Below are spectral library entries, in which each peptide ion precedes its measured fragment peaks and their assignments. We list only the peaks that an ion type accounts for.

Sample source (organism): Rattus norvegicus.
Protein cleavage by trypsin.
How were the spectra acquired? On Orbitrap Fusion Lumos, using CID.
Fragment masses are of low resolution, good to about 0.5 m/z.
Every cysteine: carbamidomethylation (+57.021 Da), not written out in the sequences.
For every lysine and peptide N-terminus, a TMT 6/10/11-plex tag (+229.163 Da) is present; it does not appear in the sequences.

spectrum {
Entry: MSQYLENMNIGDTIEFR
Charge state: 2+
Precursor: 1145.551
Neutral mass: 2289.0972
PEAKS
576.3 = 24.2 [b3], 665.4 = 87.1 [y5], 739.4 = 25.9 [b4], 837.4 = 31.9 [y7],
852.5 = 45.2 [b5], 981.5 = 53.0 [b6], 1064.6 = 23.0 [y9], 1095.5 = 29.2 [b7],
1136.7 = 51.0 [precursor-H2O++], 1195.6 = 33.4 [y10], 1226.6 = 19.6 [b8], 1309.7 = 61.5 [y11],
1340.7 = 31.2 [b9], 1438.7 = 23.7 [y12], 1453.9 = 41.4 [b10], 1551.8 = 38.7 [y13],
1625.8 = 100.0 [b12], 1714.8 = 19.4 [y14], 1929.9 = 17.0 [y16]
}
Assignment confidence: 0.99

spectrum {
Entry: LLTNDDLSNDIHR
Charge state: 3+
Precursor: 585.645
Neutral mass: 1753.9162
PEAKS
312.2 = 19.0 [y2], 371.3 = 20.2 [y6++], 425.2 = 17.1 [y3], 427.9 = 24.9 [y7++],
456.3 = 30.9 [b2], 476.4 = 11.7 [y8-H2O++], 485.4 = 23.5 [y8++], 540.5 = 51.0 [y4],
541.4 = 13.0 [y4 isotope], 557.3 = 32.8 [b3], 579.8 = 95.9 [precursor-H2O+++], 654.3 = 36.2 [y5],
671.4 = 14.1 [b4], 724.3 = 17.2 [y6-NH3], 741.3 = 100.0 [y6], 742.3 = 24.8 [y6 isotope],
786.4 = 25.0 [b5], 791.0 = 43.8 [b12++], 854.5 = 19.1 [y7], 901.5 = 86.3 [b6],
902.5 = 24.0 [b6 isotope], 1014.5 = 25.6 [b7]
}
Assignment confidence: 0.99

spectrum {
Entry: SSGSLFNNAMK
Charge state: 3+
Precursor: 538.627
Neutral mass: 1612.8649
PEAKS
376.2 = 50.4 [y1], 377.3 = 9.3 [y1 isotope], 489.4 = 16.8 [y2-H2O], 507.2 = 55.9 [y2],
508.3 = 9.9 [y2 isotope], 518.9 = 18.4 [b8++], 554.4 = 100.0 [b9++], 578.3 = 11.2 [y3],
619.6 = 37.4 [b10++], 661.4 = 6.6 [b5], 922.5 = 6.5 [b7]
}
Assignment confidence: 0.99

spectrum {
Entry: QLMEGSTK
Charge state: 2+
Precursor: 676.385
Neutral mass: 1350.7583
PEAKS
330.3 = 13.6 [a1], 358.3 = 51.2 [b1], 376.3 = 29.5 [y1], 471.3 = 41.9 [b2],
477.3 = 13.0 [y2], 564.4 = 11.2 [y3], 602.4 = 35.6 [b3], 621.3 = 63.3 [y4],
667.6 = 100.0 [precursor-H2O++], 731.5 = 56.4 [b4], 750.4 = 40.9 [y5], 881.5 = 59.0 [y6],
994.6 = 67.7 [y7]
}
Assignment confidence: 0.99